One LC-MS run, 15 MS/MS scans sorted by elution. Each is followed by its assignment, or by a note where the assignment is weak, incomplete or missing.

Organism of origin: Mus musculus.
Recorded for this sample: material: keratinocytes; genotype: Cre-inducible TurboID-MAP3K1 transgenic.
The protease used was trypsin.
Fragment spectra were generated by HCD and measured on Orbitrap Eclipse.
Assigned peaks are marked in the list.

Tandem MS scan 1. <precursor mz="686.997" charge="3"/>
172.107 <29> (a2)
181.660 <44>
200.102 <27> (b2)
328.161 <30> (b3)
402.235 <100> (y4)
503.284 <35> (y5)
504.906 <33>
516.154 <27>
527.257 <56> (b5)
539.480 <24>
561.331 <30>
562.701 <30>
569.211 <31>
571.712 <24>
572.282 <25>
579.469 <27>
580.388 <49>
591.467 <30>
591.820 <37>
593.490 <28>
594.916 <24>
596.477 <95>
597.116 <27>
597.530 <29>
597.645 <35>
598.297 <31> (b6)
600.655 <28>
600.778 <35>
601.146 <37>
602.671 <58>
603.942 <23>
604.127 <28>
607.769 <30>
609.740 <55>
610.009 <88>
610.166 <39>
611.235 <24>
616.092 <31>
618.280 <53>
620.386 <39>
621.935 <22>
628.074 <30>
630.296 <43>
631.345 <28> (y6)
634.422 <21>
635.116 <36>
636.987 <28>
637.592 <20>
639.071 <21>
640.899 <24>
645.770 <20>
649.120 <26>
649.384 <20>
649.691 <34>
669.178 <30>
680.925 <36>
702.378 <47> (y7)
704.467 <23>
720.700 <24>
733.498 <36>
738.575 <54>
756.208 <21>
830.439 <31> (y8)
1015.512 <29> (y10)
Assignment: (cam)-AAQQAASSSGQGQQAQTPTGK (0.70)

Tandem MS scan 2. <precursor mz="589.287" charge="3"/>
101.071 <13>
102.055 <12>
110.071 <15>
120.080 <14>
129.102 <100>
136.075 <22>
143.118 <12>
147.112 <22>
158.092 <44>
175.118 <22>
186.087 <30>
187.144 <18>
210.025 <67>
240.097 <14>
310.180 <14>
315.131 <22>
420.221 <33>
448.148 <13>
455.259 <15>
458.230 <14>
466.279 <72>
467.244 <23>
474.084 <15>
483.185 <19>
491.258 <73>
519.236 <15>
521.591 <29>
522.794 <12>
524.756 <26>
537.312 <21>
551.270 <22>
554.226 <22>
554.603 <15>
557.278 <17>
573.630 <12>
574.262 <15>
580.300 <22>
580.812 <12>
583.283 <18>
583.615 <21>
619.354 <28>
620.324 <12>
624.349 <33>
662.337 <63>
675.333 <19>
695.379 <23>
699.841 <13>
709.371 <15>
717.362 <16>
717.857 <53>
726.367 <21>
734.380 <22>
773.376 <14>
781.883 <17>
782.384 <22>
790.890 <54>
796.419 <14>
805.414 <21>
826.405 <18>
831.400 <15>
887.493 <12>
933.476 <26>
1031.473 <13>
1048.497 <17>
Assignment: none found

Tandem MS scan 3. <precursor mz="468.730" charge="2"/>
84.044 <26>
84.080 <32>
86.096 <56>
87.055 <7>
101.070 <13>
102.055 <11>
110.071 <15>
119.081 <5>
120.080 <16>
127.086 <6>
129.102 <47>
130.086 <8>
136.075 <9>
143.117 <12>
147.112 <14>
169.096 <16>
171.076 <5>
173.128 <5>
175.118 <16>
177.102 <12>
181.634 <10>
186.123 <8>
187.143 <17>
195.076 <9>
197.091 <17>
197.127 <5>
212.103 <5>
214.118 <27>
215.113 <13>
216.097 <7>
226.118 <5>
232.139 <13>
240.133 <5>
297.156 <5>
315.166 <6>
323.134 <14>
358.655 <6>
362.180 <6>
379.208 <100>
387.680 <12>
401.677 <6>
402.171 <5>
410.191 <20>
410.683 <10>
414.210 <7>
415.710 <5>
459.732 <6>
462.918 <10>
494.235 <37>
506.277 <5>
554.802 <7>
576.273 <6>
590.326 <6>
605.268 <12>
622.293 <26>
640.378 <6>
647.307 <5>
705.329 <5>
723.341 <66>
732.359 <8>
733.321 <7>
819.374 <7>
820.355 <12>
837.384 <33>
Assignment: unassigned

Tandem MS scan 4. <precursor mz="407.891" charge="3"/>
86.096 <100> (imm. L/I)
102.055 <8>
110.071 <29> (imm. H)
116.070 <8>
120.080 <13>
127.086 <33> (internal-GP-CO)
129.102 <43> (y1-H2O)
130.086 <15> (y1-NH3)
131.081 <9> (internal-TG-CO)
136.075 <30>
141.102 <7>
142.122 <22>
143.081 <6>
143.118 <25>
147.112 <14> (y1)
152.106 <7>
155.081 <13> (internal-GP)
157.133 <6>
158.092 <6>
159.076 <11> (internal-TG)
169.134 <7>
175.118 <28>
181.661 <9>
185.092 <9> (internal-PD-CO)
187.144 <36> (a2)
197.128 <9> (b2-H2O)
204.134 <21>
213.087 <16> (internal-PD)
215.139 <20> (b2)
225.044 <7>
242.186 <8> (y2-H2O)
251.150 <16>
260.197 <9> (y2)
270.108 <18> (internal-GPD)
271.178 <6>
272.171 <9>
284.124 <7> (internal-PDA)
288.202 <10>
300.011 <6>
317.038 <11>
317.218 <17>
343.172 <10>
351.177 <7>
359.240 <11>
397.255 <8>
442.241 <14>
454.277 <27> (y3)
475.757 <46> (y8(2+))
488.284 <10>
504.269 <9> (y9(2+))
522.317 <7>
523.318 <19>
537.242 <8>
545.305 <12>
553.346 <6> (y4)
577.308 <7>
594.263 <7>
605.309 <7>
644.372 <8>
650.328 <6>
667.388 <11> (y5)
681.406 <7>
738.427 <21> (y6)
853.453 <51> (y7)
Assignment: ITGPDANVH(cam)LK (0.75)

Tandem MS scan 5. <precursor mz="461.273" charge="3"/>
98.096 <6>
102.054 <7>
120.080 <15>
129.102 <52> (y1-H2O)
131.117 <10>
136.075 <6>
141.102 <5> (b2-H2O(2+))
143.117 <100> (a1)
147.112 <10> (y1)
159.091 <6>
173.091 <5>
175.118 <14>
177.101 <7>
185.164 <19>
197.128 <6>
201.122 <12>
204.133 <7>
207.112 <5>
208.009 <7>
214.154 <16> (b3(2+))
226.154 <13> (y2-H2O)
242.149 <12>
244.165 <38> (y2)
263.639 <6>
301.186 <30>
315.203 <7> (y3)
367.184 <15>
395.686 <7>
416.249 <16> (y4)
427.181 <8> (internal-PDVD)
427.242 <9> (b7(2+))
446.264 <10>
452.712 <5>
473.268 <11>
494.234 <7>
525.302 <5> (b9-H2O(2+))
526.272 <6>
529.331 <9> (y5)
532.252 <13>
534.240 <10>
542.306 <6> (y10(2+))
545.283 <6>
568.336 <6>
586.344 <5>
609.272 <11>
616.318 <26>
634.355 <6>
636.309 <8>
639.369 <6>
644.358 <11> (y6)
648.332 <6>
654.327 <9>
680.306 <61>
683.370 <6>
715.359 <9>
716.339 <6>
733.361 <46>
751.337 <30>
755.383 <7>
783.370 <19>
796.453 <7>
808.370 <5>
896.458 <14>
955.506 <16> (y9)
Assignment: (cam)-LKKPDVDITAPK (0.55) / LK(cam)KPDVDITAPK (0.15)
Same sequence; the site is what is uncertain.

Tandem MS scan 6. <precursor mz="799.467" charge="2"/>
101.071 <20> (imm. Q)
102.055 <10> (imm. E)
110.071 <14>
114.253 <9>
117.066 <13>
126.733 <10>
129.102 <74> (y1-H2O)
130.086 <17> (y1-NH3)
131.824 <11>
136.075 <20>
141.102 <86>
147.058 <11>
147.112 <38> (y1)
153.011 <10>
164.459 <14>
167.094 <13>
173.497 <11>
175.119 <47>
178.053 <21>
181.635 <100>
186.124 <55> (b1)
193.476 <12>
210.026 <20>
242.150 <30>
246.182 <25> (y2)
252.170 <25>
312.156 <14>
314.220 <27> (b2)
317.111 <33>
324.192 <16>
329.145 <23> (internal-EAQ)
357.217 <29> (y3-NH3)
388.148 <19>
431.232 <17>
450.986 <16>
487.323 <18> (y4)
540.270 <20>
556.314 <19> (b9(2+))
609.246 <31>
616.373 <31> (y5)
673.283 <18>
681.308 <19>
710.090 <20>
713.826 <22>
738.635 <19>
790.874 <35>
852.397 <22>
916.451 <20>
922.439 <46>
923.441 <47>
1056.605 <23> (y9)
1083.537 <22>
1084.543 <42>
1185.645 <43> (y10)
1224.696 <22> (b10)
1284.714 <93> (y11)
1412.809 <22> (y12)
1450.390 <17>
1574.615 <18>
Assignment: (cam)-KKVEAQLQELQVK (0.70) / K(cam)KVEAQLQELQVK (0.20)
Same sequence; the site is what is uncertain.

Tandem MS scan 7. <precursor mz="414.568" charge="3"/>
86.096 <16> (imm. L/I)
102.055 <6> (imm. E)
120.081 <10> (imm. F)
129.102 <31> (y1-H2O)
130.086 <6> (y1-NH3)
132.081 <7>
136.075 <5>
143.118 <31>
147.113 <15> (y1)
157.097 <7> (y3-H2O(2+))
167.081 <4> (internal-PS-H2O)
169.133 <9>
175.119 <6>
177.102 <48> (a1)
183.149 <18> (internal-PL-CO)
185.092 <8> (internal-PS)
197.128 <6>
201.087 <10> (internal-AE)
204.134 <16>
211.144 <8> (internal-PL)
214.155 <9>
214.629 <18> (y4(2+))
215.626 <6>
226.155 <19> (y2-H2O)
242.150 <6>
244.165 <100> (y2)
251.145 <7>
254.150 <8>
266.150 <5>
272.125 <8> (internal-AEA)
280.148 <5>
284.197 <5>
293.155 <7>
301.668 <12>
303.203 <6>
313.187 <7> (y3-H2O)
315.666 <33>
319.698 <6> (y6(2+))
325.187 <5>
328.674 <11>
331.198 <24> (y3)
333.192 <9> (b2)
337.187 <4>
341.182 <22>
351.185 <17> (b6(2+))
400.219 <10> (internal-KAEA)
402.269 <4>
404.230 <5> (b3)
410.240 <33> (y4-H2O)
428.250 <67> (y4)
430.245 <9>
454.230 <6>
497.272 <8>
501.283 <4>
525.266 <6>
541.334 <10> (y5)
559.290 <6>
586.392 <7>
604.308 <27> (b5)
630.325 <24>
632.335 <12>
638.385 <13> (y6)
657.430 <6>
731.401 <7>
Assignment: (cam)-FKAEAPLPSPK (0.65) / FK(cam)AEAPLPSPK (0.05)
Same sequence; the site is what is uncertain.

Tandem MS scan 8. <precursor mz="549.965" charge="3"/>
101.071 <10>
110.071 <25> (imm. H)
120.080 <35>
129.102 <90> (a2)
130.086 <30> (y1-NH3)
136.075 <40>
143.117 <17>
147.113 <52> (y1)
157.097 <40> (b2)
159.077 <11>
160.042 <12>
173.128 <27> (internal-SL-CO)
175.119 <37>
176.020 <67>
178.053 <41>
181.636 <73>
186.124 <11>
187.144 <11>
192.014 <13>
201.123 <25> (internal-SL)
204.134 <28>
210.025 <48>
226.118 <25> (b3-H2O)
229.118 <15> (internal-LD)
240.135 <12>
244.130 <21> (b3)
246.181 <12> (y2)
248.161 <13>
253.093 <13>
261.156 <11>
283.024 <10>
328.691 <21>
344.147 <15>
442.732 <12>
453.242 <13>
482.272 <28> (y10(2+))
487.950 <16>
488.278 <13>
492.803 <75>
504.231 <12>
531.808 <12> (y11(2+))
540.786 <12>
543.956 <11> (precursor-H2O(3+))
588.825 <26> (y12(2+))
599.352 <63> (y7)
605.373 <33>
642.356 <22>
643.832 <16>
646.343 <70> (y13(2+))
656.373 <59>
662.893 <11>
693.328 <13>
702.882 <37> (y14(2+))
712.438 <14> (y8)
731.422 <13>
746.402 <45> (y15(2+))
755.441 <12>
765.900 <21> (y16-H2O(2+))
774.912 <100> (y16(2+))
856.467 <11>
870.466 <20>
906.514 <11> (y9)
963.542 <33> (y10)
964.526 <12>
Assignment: VGSLDNVGH(cam)LPAGGAVK (0.65)

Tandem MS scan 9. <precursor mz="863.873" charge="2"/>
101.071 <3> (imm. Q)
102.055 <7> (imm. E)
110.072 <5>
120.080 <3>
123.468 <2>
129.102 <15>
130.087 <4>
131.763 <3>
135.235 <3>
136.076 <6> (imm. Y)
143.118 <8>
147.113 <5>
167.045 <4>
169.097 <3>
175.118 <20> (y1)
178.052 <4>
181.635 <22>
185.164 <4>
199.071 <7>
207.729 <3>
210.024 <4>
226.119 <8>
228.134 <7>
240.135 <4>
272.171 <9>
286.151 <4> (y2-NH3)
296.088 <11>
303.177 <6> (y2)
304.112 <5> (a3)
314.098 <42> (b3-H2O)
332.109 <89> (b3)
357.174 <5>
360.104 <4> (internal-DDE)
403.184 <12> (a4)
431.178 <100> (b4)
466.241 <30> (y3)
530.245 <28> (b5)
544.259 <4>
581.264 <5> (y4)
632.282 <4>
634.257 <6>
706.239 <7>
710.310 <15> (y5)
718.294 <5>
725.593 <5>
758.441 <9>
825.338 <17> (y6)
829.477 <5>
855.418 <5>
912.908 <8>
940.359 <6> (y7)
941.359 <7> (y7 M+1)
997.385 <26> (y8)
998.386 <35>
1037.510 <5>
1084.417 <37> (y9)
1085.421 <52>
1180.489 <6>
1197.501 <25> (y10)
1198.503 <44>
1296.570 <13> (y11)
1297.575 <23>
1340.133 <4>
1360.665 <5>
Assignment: (fo)-SSEVVLSGDDEDYQR (0.80)

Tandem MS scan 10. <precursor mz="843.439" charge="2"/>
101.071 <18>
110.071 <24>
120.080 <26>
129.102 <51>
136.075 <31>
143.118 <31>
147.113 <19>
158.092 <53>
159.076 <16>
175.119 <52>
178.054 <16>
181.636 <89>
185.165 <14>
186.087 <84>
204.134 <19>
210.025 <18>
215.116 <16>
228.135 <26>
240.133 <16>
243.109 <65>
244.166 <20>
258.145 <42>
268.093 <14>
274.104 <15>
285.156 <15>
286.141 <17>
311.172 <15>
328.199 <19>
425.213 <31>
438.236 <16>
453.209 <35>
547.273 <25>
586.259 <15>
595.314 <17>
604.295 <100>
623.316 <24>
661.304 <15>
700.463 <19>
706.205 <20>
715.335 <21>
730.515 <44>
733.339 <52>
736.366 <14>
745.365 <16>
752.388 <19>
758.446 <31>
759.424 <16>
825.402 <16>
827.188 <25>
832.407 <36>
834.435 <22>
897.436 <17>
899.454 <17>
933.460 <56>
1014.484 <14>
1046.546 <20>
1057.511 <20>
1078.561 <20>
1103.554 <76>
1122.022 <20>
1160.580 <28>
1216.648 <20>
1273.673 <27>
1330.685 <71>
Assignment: unidentified

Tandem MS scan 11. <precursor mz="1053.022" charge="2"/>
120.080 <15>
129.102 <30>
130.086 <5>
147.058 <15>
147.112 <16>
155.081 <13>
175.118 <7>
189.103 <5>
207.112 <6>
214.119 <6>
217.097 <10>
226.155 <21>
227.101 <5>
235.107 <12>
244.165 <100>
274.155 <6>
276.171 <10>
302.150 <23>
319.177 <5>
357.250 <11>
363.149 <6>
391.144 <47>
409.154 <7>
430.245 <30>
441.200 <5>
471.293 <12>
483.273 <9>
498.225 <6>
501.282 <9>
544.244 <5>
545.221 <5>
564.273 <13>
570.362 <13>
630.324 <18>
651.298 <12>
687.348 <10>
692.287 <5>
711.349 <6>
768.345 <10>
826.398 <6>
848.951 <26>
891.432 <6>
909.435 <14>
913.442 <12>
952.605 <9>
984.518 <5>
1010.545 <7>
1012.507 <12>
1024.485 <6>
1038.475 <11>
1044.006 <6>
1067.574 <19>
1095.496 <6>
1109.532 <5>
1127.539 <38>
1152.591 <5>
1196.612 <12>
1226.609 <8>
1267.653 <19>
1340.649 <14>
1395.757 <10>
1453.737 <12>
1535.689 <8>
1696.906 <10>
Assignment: no peptide assigned

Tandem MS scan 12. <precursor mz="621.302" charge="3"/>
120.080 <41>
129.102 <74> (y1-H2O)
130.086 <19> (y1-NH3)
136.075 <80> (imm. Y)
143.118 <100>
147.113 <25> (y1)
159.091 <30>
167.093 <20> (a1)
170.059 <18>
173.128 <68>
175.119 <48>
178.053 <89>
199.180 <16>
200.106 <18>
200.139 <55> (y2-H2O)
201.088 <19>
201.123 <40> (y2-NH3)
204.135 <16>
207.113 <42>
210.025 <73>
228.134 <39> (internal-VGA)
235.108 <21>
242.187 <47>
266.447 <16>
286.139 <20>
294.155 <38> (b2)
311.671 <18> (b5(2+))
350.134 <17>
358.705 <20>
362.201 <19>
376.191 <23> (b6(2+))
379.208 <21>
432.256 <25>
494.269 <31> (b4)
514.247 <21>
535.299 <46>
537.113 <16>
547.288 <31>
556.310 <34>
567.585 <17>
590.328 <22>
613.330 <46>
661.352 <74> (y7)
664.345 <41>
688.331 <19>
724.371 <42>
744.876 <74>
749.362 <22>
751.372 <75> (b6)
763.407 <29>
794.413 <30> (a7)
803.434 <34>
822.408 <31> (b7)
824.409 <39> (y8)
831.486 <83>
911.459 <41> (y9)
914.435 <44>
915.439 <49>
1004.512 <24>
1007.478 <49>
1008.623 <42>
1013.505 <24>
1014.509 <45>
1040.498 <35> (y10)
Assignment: H(cam)VSIQEAESYAESVGAK (0.45) / (cam)-HVSIQEAESYAESVGAK (0.30)
Same sequence; the site is what is uncertain.

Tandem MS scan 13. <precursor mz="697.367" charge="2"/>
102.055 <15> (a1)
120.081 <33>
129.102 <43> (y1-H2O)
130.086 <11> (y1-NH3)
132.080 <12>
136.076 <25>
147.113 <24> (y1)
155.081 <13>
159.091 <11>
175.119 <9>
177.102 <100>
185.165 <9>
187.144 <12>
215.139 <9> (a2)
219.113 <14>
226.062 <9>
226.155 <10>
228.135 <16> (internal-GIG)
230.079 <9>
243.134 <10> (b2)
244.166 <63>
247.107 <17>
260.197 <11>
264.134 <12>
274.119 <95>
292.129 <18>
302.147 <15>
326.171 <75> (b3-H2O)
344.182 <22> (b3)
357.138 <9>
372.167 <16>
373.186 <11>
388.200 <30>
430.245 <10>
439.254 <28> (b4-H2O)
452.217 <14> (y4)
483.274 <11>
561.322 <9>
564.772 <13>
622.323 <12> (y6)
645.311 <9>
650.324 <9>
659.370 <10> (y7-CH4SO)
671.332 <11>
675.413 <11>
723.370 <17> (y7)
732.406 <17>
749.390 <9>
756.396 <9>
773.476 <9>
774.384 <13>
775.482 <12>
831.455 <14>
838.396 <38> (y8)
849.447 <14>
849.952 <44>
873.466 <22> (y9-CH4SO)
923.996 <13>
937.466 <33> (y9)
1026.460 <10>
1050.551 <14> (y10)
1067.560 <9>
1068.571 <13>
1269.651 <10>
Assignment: (fo)-TLTLVDTGIGM(ox)TK (0.80) / (fo)-TLTIVDTGIGM(ox)TK (0.05)
The sequence fits with Ile and with Leu.

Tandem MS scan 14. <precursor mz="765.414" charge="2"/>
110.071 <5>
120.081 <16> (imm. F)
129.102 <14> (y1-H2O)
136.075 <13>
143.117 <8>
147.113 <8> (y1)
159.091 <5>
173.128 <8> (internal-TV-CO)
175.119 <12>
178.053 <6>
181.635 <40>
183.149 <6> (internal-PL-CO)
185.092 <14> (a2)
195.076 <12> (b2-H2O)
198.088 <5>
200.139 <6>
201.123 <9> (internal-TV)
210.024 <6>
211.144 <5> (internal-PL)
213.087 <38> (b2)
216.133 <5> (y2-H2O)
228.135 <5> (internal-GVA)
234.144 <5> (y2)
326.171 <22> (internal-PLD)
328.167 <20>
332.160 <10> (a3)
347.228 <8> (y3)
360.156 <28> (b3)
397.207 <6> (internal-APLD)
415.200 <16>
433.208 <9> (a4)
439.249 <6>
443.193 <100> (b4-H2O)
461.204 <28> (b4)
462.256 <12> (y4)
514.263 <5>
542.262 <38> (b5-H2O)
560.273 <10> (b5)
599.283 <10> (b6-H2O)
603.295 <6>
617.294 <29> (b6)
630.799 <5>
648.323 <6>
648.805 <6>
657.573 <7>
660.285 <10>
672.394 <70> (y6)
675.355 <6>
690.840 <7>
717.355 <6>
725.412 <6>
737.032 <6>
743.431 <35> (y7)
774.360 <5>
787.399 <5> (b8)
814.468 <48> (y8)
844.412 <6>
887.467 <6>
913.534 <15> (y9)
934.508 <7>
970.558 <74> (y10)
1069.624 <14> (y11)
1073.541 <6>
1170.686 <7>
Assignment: (fo)-SPFTVGVAAPLDLSK (0.85)

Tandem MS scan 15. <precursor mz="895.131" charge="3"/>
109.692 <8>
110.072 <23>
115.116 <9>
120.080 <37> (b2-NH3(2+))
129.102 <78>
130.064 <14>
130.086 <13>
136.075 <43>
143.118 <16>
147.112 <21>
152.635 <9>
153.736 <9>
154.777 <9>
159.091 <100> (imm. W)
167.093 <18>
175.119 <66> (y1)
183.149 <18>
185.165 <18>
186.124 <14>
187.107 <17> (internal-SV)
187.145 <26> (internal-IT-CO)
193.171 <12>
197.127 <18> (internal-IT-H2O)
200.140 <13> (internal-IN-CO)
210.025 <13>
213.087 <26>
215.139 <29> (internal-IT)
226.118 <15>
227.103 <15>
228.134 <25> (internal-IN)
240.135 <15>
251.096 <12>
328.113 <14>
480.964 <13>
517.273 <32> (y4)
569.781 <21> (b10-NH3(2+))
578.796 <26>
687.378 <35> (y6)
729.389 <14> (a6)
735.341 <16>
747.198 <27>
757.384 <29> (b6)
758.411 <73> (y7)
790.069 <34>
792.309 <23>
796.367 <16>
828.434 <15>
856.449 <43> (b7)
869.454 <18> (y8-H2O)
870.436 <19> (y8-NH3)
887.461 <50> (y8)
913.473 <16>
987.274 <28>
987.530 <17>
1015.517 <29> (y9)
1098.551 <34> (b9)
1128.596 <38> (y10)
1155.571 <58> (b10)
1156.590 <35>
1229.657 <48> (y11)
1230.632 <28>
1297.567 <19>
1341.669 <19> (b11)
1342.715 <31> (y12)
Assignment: RVEE(cam)SVVNQGWITLQEAGINLDR (0.25) / RVE(cam)ESVVNQGWITLQEAGINLDR (0.25) / (cam)-RVEESVVNQGWITLQEAGINLDR (0.15)
Same sequence; the site is what is uncertain.